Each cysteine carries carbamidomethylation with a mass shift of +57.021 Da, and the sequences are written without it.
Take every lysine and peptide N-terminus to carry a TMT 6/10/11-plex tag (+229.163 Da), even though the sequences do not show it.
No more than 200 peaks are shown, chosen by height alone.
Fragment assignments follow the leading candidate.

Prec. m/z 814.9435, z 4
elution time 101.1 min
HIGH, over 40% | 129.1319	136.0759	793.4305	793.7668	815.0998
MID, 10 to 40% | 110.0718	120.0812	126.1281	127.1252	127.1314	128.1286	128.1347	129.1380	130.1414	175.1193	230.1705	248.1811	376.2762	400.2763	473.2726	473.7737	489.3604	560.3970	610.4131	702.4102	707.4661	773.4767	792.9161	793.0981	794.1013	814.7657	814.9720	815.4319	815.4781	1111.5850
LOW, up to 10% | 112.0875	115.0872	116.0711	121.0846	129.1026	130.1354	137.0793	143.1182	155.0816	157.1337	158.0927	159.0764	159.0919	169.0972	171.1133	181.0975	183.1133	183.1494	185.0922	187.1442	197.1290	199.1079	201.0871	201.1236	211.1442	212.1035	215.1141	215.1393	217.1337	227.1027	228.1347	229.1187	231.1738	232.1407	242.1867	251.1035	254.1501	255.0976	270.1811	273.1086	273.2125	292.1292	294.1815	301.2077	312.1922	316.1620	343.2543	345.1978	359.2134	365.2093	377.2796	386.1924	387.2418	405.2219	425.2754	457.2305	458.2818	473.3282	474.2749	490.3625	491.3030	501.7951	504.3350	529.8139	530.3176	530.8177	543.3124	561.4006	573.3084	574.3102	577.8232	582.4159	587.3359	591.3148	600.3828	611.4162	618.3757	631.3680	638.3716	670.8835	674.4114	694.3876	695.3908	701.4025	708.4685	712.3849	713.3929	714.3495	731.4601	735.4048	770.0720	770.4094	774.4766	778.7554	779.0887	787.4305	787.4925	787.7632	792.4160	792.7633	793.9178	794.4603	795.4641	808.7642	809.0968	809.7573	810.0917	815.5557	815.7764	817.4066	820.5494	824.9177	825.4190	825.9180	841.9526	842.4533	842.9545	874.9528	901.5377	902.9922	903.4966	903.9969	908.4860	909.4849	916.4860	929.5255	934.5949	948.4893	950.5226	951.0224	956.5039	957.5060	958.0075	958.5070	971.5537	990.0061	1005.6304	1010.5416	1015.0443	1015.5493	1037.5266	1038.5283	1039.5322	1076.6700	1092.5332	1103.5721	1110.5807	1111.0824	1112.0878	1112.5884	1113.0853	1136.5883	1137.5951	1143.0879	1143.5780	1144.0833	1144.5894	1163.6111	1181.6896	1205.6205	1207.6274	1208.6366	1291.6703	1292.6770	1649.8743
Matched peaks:
mz,ion
376.2762,y1 +K
489.3604,y2 +L
560.3970,y3 +A
707.4661,y4 +F
820.5494,y5 +L
934.5949,y6 +N
1005.6304,y7 +A
1076.6700,y8 +A
301.2077,b1 +A
400.2763,b2 +V
610.4131,b4 +PI
773.4767,b5 +Y
901.5377,b6 +Q
273.2125,a1
582.4159,a4
473.2726,int. VPIY
110.0718,H immonium
120.0812,F immonium
136.0759,Y immonium
230.1705,tag ion
126.1281,reporter ion
127.1252,reporter ion
127.1314,reporter ion
128.1286,reporter ion
128.1347,reporter ion
129.1319,reporter ion
129.1380,reporter ion
130.1354,reporter ion
130.1414,reporter ion
121.0846,F immonium 13C
137.0793,Y immonium 13C
231.1738,tag ion 13C
377.2796,y1 13C
474.2749,int. VPIY 13C
490.3625,y2 13C
561.4006,y3 13C
611.4162,b4 13C
708.4685,y4 13C
774.4766,b5 13C
Top candidate: AVPIYQTTSYVFEDAEHAANLFALK
Certainty: 99%
Mods: only the fixed ones; Molecular formula: C146[13C]8H232N32[15N]2O43; Precursor error: +7.0 ppm; Matched intensity: 36%; Cleavages seen: 13 of 24; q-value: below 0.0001; Source protein: O-acetylhomoserine/O-acetylserine sulfhydrylase (Synpcc7942_0370, Q31RB7); Taxon: Synechococcus elongatus; Measured neutral mass: 3255.745 Da; Residues whose order the peaks leave open: P3-I4, T7-H17
Probably mixed in: EVDRPFLM[Oxidation]AVEDVFTITGR (3+, m/z 814.10): y1 175.1193, y2 232.1407, b2 458.2818, b3 573.3084, y6 694.3876, y8 908.4860, y9 1037.5266, y10 1136.5883, y11 1207.6274

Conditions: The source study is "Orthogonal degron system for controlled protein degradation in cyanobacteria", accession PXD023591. The biological source of the sample is Synechococcus elongatus PCC 7942 = FACHB-805. Experimental condition: strain: PCC 7942; method: TMT labelling, nanoLC-MS/MS Q Exactive HF-X, HCD DDA; mixed conditions: uninduced, 2 h induced, 4 h induced degron system (3 replicates each). Cleaved with trypsin.